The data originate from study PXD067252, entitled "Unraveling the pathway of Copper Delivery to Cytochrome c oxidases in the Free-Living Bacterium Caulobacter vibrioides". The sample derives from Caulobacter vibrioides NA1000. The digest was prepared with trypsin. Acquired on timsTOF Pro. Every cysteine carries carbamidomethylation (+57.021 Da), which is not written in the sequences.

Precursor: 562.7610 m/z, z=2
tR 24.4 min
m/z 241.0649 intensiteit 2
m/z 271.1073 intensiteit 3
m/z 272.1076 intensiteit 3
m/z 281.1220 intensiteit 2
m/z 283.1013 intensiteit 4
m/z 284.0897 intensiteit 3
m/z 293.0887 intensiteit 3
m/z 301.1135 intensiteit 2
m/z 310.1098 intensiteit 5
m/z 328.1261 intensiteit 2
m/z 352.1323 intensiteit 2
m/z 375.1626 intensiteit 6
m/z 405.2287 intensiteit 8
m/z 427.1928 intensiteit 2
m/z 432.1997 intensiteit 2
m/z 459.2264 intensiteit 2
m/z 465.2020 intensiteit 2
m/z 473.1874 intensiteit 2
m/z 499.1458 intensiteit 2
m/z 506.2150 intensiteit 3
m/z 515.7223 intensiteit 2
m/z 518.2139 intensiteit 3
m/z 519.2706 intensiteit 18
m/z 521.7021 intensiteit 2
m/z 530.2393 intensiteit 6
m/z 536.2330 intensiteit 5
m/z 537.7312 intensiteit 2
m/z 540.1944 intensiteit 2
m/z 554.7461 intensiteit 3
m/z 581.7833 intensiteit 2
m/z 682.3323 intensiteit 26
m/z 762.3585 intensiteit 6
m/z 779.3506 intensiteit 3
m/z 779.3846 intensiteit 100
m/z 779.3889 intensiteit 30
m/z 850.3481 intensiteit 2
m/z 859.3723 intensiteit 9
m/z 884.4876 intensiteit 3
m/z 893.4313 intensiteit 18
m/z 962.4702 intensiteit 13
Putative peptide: GSSNPYNMVR - 0.99
PTMs: none | Matched intensity: 34% | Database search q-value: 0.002 | Cleavage: one end was not made by the enzyme | Residues whose order the peaks leave open: G1-S3, M8-R10
Explained peaks:
m/z 241.0649 intensiteit 2 (none)
m/z 271.1073 intensiteit 3 (none)
m/z 272.1076 intensiteit 3 (none)
m/z 281.1220 intensiteit 2 (none)
m/z 283.1013 intensiteit 4 (none)
m/z 284.0897 intensiteit 3 (none)
m/z 293.0887 intensiteit 3 (none)
m/z 301.1135 intensiteit 2 (none)
m/z 310.1098 intensiteit 5 (none)
m/z 328.1261 intensiteit 2 (b4-H2O)
m/z 352.1323 intensiteit 2 (none)
m/z 375.1626 intensiteit 6 (none)
m/z 405.2287 intensiteit 8 (y3)
m/z 427.1928 intensiteit 2 (none)
m/z 432.1997 intensiteit 2 (none)
m/z 459.2264 intensiteit 2 (none)
m/z 465.2020 intensiteit 2 (none)
m/z 473.1874 intensiteit 2 (none)
m/z 499.1458 intensiteit 2 (none)
m/z 506.2150 intensiteit 3 (none)
m/z 515.7223 intensiteit 2 (none)
m/z 518.2139 intensiteit 3 (none)
m/z 519.2706 intensiteit 18 (y4)
m/z 521.7021 intensiteit 2 (none)
m/z 530.2393 intensiteit 6 (none)
m/z 536.2330 intensiteit 5 (none)
m/z 537.7312 intensiteit 2 (none)
m/z 540.1944 intensiteit 2 (none)
m/z 554.7461 intensiteit 3 (none)
m/z 581.7833 intensiteit 2 (none)
m/z 682.3323 intensiteit 26 (y5)
m/z 762.3585 intensiteit 6 (y6-NH3)
m/z 779.3506 intensiteit 3 (none)
m/z 779.3846 intensiteit 100 (none)
m/z 779.3889 intensiteit 30 (y6)
m/z 850.3481 intensiteit 2 (none)
m/z 859.3723 intensiteit 9 (none)
m/z 884.4876 intensiteit 3 (none)
m/z 893.4313 intensiteit 18 (y7)
m/z 962.4702 intensiteit 13 (none)